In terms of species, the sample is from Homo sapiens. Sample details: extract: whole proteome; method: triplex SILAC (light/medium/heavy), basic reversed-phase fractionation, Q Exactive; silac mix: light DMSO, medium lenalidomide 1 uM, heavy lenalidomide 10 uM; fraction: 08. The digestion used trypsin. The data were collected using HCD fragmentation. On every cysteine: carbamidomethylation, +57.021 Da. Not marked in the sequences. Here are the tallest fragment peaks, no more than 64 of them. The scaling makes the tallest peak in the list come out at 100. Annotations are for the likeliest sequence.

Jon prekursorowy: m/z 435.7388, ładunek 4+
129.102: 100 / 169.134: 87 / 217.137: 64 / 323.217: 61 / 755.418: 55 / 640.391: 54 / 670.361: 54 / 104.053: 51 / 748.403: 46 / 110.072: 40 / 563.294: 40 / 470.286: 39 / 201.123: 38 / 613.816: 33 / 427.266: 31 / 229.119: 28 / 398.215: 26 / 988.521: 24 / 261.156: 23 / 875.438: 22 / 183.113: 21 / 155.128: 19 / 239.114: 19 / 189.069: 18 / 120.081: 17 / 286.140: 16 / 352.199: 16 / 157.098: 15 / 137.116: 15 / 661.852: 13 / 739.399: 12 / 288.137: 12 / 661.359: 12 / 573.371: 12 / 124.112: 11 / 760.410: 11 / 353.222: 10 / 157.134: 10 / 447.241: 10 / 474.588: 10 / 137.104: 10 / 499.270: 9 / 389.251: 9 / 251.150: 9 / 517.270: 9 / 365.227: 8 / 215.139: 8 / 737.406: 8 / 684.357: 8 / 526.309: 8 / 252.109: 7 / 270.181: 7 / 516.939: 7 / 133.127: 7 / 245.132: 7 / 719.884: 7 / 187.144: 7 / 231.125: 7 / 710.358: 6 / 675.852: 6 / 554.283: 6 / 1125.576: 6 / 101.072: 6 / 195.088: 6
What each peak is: 261.156 is y2 +NK, 398.215 is y3 +H, 526.309 is y4 +K, 760.410 is y6 +SF, 875.438 is y7 +D, 988.521 is y8 +L, 1125.576 is y9 +H, 563.294 is y9^2+, 613.816 is y10^2+ +T, 670.361 is y11^2+ +L, 447.241 is y11^3+, 748.403 is y13^2+ +GV, 499.270 is y13^3+, 245.132 is b2 +IM, 129.102 is y1-H2O, 554.283 is y9-H2O^2+, 661.359 is y11-H2O^2+, 661.852 is y11-NH3^2+, 739.399 is y13-H2O^2+, 217.137 is a2, 270.181 is int GVL, 288.137 is int MGV, 352.199 is int LTH, 104.053 is imm. M, 110.072 is imm. H, 120.081 is imm. F
First choice: IMGVLTHLDSFKHNK (prob. 0.99)
Modified residues: none | Formula: C78H126N22O21S | Calculated monoisotopic mass: 1738.9189 Da | Explained intensity: 49% | Backbone bonds with an ion: 10 of 14 | Species: Homo sapiens | Order taken from the database: I1-M2, G3-V4, S10-F11, N14-K15